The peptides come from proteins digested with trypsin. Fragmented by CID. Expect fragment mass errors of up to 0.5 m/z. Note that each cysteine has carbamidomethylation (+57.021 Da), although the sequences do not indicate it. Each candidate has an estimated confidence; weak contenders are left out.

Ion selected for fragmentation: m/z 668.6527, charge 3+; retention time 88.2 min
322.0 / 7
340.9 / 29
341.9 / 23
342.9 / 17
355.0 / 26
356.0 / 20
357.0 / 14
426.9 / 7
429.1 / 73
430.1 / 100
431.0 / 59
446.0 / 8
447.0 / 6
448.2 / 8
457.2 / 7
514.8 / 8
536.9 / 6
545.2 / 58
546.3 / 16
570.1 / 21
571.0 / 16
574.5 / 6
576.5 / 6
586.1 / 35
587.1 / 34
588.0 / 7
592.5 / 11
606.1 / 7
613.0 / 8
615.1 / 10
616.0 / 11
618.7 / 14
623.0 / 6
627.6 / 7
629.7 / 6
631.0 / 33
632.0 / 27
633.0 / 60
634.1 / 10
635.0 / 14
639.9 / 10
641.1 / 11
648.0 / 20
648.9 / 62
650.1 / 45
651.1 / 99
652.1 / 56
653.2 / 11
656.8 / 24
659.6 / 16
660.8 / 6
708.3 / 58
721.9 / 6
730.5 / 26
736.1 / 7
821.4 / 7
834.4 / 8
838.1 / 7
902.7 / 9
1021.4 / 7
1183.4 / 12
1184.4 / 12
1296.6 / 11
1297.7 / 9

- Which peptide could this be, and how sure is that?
  1. DLTEEFVGEYIYPCLR, probability 99%

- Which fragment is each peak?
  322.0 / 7 unknown
340.9 / 29 unknown
341.9 / 23 unknown
342.9 / 17 unknown
355.0 / 26 y5(2+)
356.0 / 20 unknown
357.0 / 14 unknown
426.9 / 7 unknown
429.1 / 73 unknown
430.1 / 100 unknown
431.0 / 59 unknown
446.0 / 8 b8(2+)
447.0 / 6 unknown
448.2 / 8 y3
457.2 / 7 unknown
514.8 / 8 unknown
536.9 / 6 unknown
545.2 / 58 y4
546.3 / 16 y4 M+1
570.1 / 21 b5-18
571.0 / 16 unknown
574.5 / 6 unknown
576.5 / 6 unknown
586.1 / 35 y9(2+)
587.1 / 34 unknown
588.0 / 7 unknown
592.5 / 11 b10(2+)
606.1 / 7 unknown
613.0 / 8 unknown
615.1 / 10 unknown
616.0 / 11 unknown
618.7 / 14 unknown
623.0 / 6 unknown
627.6 / 7 unknown
629.7 / 6 unknown
631.0 / 33 unknown
632.0 / 27 unknown
633.0 / 60 unknown
634.1 / 10 unknown
635.0 / 14 unknown
639.9 / 10 b11-18(2+)
641.1 / 11 unknown
648.0 / 20 unknown
648.9 / 62 b11(2+)
650.1 / 45 unknown
651.1 / 99 unknown
652.1 / 56 unknown
653.2 / 11 unknown
656.8 / 24 unknown
659.6 / 16 unknown
660.8 / 6 unknown
708.3 / 58 y5
721.9 / 6 unknown
730.5 / 26 b12(2+)
736.1 / 7 unknown
821.4 / 7 y6
834.4 / 8 b7
838.1 / 7 y13(2+)
902.7 / 9 unknown
1021.4 / 7 unknown
1183.4 / 12 b10
1184.4 / 12 unknown
1296.6 / 11 b11
1297.7 / 9 b11 M+1